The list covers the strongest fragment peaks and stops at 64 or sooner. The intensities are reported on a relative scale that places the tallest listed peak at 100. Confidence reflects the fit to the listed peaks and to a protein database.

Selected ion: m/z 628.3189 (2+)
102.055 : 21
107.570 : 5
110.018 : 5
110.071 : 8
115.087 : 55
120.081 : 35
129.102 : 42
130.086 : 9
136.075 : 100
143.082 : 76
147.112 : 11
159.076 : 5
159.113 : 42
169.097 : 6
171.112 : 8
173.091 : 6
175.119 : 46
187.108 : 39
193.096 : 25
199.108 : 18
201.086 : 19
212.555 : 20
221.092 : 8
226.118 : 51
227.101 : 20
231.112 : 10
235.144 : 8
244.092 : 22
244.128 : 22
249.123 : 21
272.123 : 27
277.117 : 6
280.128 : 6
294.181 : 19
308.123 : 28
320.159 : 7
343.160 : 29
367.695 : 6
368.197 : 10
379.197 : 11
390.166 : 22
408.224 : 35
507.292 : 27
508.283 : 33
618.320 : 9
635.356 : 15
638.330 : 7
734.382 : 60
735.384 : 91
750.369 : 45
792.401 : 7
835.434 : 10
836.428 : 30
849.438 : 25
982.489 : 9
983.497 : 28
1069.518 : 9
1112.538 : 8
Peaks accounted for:
- imm. F, 120.081
- y1-H2O+, 129.102
- y1-NH3+, 130.086
- imm. Y, 136.075
- y1+, 147.112
- a2+, 159.113
- b2-H2O+, 169.097
- b2+, 187.108
- b3-H2O+, 226.118
- b3+, 244.128
- y2+, 294.181
- internal SGY, 308.123
- internal GYV, 320.159
- internal VDQ, 343.160
- y3+, 408.224
- y4+, 507.292
- y5-NH3+, 618.320
- y5+, 635.356
- y6+, 750.369
- y7+, 849.438
- y9+, 1069.518
What it could be:
#1 VSGYVDQVNFK 99%
Modifications: none | Calculated monoisotopic mass: 1254.6245 Da | Precursor error: -1.0 ppm | Bond coverage: 9 of 10

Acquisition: Source species: Hyphomicrobium sp. MC8b. Recorded for this sample: strain: MC8b; material: cells; medium: mineral minimal medium; time: exponential phase; genome: PRJEB40967. Digestion was done with trypsin. The measurements were made on Q Exactive HF.